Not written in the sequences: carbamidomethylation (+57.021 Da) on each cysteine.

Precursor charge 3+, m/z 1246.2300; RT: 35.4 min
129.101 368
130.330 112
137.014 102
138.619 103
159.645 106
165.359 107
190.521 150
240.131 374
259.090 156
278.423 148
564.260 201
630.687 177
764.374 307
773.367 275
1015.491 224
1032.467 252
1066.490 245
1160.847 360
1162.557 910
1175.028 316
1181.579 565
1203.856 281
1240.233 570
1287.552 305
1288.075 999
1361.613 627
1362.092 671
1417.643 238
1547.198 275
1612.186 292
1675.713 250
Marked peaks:
- y21++, 1175.028
- y23++ +PE, 1288.075
- y24++ +F, 1361.613
- y27++ +EEL, 1547.198
- b6, 773.367
- b8 +EL, 1015.491
- b9 +F, 1162.557
- b2-H2O, 240.131
- precursor-H2O+++, 1240.233
Possible peptides:
- KEKEEEELFPESERPEMLSEQ(+0.98)EHMSISGSSAR	60%
Observed mass: 3735.668 Da

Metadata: Sample origin: Homo sapiens. Enzymatic digestion was performed using trypsin. Spectra were acquired by HCD fragmentation.